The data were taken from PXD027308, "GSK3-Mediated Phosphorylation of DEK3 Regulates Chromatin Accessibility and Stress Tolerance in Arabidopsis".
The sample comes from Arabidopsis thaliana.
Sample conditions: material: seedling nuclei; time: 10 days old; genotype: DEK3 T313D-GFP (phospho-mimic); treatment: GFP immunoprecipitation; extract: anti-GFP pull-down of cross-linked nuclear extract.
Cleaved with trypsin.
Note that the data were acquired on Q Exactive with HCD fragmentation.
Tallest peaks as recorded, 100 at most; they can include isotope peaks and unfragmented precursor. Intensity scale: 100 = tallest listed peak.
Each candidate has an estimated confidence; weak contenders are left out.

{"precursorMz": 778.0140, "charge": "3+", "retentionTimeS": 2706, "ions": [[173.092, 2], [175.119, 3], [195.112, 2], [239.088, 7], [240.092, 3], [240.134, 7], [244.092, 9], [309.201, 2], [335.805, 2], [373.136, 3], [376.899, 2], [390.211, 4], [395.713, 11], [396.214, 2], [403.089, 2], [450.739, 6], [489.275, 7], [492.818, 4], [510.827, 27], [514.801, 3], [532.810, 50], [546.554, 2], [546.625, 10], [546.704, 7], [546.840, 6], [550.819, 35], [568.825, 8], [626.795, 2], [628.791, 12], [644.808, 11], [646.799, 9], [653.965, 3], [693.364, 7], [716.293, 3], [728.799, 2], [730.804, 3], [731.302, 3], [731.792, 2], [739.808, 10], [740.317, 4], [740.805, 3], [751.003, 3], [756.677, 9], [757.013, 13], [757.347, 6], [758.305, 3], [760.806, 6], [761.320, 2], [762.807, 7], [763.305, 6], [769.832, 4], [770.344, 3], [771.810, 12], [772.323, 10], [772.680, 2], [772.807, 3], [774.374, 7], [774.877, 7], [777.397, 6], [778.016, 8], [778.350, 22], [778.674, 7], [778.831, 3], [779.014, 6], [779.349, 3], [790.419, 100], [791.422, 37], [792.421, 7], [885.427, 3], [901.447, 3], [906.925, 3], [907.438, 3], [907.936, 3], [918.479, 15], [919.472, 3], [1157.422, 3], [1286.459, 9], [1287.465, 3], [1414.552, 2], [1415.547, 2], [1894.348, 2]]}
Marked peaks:
175.119: y1 +R
390.211: y4 +SGA
489.275: y5 +V
693.364: y7 +GF
790.419: y8 +P
395.713: y8^2
918.479: y9 +Q
774.374: y15^2
906.925: y17^2 +HQ
244.092: b2 +DQ
373.136: b3 +E
1157.422: b10
1286.459: b11 +E
1414.552: b12 +K
771.810: b13^2 +Q
901.447: y9-NH3
450.739: y9-H2O^2
762.807: b13-H2O^2
756.677: precursor-CH4SO^3
778.016: precursor^3
396.214: y8^2 M+1
757.013: precursor-CH4SO^3 M+1
757.347: precursor-CH4SO^3 M+2
763.305: b13-H2O^2 M+1
774.877: y15^2 M+1
778.350: precursor^3 M+1
791.422: y8 M+1
792.421: y8 M+2
1287.465: b11 M+1
1415.547: b12 M+1
Candidates:
* DQEM[Oxidation]HQGGEEEKQPGFVSGAR | confident
Modified residues: oxidation on M4
Intensity explained: 51%
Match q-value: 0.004
Order not fixed by the main ion series: D1-Q2, H5-Q6, G7-E10, G15-F16, S18-A20